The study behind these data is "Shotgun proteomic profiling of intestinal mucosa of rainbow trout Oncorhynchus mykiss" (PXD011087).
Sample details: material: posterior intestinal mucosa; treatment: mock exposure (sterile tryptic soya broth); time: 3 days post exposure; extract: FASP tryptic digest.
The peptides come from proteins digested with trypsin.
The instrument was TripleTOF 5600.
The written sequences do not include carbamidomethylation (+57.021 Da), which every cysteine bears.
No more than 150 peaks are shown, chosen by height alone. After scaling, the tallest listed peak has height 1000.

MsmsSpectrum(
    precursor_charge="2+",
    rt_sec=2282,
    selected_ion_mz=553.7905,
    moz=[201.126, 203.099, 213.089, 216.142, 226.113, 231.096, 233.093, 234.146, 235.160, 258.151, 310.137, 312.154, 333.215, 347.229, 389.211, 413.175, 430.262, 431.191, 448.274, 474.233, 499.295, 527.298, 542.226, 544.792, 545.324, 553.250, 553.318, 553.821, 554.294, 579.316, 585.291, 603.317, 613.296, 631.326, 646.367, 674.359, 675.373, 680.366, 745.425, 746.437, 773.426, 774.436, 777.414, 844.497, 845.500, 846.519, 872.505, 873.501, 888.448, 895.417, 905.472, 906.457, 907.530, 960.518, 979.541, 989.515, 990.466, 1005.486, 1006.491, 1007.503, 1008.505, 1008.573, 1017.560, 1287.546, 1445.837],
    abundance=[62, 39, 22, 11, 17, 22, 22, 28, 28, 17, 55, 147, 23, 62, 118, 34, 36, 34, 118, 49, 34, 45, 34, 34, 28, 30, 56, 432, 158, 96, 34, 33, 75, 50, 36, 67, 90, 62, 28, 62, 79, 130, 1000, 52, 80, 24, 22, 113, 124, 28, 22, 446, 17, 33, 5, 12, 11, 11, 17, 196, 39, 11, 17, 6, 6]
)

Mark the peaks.
347.229 y3 | 448.274 y4 | 579.316 y5 | 680.366 y6 | 777.414 y7 | 389.211 y7++ | 906.457 y8 | 1007.503 y9 | 430.262 y4-H2O | 888.448 y8-H2O | 312.154 b3-H2O | 231.096 internal-TE | 233.093 internal-TM | 431.191 internal-PTMT | 1008.505 y9 13C

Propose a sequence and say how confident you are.
VTEPTMTSLK (confidence 0.99)

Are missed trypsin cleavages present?
None present.